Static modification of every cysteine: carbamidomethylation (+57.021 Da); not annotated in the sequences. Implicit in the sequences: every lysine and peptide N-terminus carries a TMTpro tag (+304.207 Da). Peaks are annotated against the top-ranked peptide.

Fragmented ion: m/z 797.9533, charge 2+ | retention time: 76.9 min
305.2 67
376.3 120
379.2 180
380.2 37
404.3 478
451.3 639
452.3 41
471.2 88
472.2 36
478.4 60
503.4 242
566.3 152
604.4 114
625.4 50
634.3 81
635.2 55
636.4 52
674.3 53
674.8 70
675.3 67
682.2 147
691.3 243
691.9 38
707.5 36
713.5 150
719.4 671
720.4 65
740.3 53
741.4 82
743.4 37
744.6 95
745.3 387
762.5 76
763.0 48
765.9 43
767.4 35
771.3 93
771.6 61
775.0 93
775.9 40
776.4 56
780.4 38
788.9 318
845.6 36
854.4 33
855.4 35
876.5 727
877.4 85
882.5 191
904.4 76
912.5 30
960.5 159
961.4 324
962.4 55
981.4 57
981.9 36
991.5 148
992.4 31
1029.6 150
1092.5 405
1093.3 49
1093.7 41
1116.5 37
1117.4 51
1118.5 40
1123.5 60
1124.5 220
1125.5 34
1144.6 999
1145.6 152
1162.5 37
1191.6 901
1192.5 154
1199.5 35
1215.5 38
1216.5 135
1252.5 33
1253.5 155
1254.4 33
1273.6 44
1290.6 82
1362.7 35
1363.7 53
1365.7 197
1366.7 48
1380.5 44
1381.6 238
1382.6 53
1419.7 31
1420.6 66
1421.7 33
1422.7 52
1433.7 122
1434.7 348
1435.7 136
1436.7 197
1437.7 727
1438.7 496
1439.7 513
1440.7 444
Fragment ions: y1 (451.3), y2 (566.3), y3 (713.5), y4 (876.5), y5 (991.5), y6 (1092.5), y7 (1191.6), b1 (404.3), b2 (503.4), b3 (604.4), b4 (719.4), b5 (882.5), b6 (1029.6), b7 (1144.6), a1 (376.3), precursor-H2O++ (788.9), y1 isotope (452.3), b4 isotope (720.4), y4 isotope (877.4), y5 isotope (992.4), b7 isotope (1145.6), y7 isotope (1192.5)
Ranking:
* VVTDYFDK, probability 0.99
Formula: C62[13C]14H117N11[15N]4O21; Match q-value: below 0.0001; Precursor neutral mass: 1593.892 Da; Order not fixed by the main ion series: none

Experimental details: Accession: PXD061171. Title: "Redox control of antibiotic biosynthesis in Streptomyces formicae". Sample organism: Streptomyces formicae. Protease for the digest: trypsin. The spectra come from Orbitrap Eclipse, and fragmentation was by CID. Fragment m/z values are accurate only to about 0.5.